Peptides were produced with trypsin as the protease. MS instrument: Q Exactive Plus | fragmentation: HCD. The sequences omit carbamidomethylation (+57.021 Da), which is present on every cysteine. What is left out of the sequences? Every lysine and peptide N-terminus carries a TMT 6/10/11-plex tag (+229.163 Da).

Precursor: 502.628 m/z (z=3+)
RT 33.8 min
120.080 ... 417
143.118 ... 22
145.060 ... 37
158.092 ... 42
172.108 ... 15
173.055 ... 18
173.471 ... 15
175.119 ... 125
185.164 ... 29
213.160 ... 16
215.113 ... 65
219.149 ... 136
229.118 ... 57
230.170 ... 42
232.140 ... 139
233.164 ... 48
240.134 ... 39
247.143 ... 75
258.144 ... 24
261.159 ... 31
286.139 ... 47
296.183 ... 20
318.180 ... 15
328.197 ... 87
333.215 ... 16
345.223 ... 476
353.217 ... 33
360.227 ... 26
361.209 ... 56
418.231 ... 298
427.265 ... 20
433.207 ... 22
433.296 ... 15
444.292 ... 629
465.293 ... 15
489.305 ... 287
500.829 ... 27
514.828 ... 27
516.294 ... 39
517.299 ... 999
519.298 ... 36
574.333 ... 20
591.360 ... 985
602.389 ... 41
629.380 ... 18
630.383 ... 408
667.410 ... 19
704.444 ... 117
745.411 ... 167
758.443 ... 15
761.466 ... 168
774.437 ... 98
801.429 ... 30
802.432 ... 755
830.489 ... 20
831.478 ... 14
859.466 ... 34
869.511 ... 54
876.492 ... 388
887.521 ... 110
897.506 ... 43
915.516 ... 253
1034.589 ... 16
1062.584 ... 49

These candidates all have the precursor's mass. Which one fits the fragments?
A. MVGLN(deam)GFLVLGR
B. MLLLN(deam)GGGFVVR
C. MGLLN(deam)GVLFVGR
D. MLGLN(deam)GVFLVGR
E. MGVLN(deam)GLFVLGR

It's E: MGVLN(deam)GLFVLGR.

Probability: 0.99
Fragment matches: 120.080 -> imm(F), 145.060 -> internal N(deam)G-CO, 158.092 -> y1-NH3, 173.055 -> internal N(deam)G, 175.119 -> y1, 185.164 -> internal VL-CO, 213.160 -> internal VL, 215.113 -> y2-NH3, 219.149 -> internal FV-CO, 229.118 -> internal LN(deam), 230.170 -> tag ion, 232.140 -> y2, 233.164 -> internal LF-CO, 247.143 -> internal FV, 261.159 -> internal LF, 286.139 -> internal LN(deam)G, 296.183 -> y5^2, 318.180 -> internal GLF, 328.197 -> y3-NH3, 333.215 -> a1, 345.223 -> y3, 360.227 -> internal LFV, 361.209 -> b1, 418.231 -> b2, 427.265 -> y4-NH3, 433.207 -> internal N(deam)GLF, 444.292 -> y4, 489.305 -> a3, 517.299 -> b3, 574.333 -> y5-NH3, 591.360 -> y5, 602.389 -> a4, 630.383 -> b4, 704.444 -> y6, 745.411 -> b5, 761.466 -> y7, 774.437 -> a6, 802.432 -> b6, 859.466 -> y8-NH3, 876.492 -> y8, 887.521 -> a7, 897.506 -> b7-H2O, 915.516 -> b7, 1034.589 -> a8, 1062.584 -> b8